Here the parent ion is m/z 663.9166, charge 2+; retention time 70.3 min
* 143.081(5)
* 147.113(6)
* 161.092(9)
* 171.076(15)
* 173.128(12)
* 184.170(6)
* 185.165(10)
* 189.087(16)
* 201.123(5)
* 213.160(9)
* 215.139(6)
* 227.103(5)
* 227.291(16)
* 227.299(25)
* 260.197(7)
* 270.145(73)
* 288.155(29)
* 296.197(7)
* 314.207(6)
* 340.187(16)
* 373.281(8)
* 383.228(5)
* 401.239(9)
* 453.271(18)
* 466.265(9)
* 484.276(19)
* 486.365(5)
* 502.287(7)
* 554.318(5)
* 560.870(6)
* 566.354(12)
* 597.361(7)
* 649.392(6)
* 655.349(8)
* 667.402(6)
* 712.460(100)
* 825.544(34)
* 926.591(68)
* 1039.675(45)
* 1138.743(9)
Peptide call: STVLTIPEIIIK (99%)
Modifications: none | Calculated mass: 1325.8170 Da | Error: +1.2 ppm | Intensity explained: 87% | Cleavages seen: 9 of 11 | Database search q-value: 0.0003 | Taxon: Homo sapiens | Observed mass: 1325.819 Da | Stretches of unproven order: S1-T2, P7-E8
Peak identities: 147.11 -> y1; 260.20 -> y2; 373.28 -> y3; 486.37 -> y4; 712.46 -> y6; 825.54 -> y7; 926.59 -> y8; 1039.68 -> y9; 1138.74 -> y10; 189.09 -> b2; 288.16 -> b3; 401.24 -> b4; 502.29 -> b5; 560.87 -> y10-H2O++; 171.08 -> b2-H2O; 270.15 -> b3-H2O; 383.23 -> b4-H2O; 484.28 -> b5-H2O; 597.36 -> b6-H2O; 161.09 -> a2; 173.13 -> internal TV-CO; 185.17 -> internal VL-CO; 201.12 -> internal TV; 213.16 -> internal VL; 215.14 -> internal LT; 227.10 -> internal PE; 296.20 -> internal TVL-H2O; 314.21 -> internal TVL; 340.19 -> internal IPE; 453.27 -> internal IPEI; 566.35 -> internal PEIII

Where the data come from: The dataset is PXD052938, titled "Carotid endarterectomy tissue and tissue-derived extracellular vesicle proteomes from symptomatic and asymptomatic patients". Sample source (organism): Homo sapiens. Cleaved with trypsin. Which instrument and fragmentation? Orbitrap Exploris 480 and HCD.